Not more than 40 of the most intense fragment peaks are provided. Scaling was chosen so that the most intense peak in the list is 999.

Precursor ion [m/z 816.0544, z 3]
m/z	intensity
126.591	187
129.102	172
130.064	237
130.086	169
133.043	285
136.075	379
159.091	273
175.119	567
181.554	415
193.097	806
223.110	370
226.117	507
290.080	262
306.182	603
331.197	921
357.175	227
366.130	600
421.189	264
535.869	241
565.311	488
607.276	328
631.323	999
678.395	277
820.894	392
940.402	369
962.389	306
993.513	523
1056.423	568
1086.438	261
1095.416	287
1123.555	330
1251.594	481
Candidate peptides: {"SYDIQLSPQYEESNNLSGFVR": 0.90}
Elemental formula: C107H160N28O38; Theoretical neutral mass: 2445.1448 Da; Mass error: -1.4 ppm; Precursor neutral mass: 2445.141 Da
Ion assignments:
  136.075 imm Y
  175.119 y1
  223.110 a2
  357.175 internal DIQ
  366.130 b3
  565.311 y5
  607.276 b5
  678.395 y6
  993.513 y9
  1251.594 y11

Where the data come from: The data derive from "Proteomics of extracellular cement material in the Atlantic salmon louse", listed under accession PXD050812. The biological material was derived from Lepeophtheirus salmonis. The sample: material: cement (egg string material); time: adult female; extract: SDS-PAGE gel band at 100 kDa. Protein digestion was performed with trypsin. Acquisition details: instrument Orbitrap Eclipse, fragmentation HCD.